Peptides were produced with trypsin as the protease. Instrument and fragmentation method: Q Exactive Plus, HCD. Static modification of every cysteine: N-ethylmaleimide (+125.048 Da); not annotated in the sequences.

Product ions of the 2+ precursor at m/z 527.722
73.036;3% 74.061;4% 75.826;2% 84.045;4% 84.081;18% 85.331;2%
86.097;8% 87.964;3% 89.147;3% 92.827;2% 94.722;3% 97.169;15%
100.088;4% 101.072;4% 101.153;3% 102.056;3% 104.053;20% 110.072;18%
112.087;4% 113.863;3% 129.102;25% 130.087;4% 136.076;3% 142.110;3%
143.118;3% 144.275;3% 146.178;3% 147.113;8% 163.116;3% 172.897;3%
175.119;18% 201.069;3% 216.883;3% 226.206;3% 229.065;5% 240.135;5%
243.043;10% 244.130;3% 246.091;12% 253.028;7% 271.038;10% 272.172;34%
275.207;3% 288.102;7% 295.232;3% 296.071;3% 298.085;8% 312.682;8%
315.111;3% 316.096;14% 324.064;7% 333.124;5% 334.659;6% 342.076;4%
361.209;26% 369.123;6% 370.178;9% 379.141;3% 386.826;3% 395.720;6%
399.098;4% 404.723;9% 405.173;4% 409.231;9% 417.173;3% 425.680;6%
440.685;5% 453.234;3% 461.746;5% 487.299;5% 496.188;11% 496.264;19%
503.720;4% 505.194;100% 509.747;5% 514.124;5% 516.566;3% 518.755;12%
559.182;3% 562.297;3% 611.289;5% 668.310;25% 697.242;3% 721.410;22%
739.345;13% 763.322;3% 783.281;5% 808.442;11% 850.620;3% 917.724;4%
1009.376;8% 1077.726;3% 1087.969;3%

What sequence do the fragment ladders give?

The neutral mass is 1053.429 Da for the 2+ precursor at m/z 527.722.

y series, reading in from the C-terminus, initial value water plus a proton (19.018):
y1 175.119: +156.101 = R
y2 272.172: +97.053 = P
y3 409.231: +137.059 = H
y4 496.264: +87.033 = S
y5 611.289: +115.025 = D
y6 668.310: +57.021 = G
y7 739.345: +71.035 = A
Taking the last y ion from MH+ leaves 315.09 = possibly C(+125.05) + S (order not shown)

The b ions, taken from the N-terminus, build up from a proton (1.007):
b2 316.096: +315.089 = possibly C(+125.05) + S (order not shown)
b? 559.182: +243.086 = possibly D + Q, or E + N, or G + W (order not shown)

That gives <315.089>AGDSHPR; these steps do not settle the rest.

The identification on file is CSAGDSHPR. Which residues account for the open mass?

C[+125.0477]S accounts for the 315.089 gap (calc. 315.089).
The peptide's calculated mass is 1053.430 Da.

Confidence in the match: very strong, 99%
Identified fragments:
- 110.072: imm. H
- 112.087: imm. R-NH3
- 175.119: y1
- 201.069: a1
- 272.172: y2
- 288.102: a2
- 298.085: b2-H2O
- 316.096: b2
- 334.659: y6(2+)
- 369.123: b3-H2O
- 370.178: y7(2+)
- 409.231: y3
- 496.264: y4
- 559.182: b5
- 611.289: y5
- 668.310: y6
- 739.345: y7
Probably co-isolated: MNSPHNVVR/2 at m/z 527.27, with b2 246.091, b3 333.124, y4 487.299, y6 721.410, y7 808.442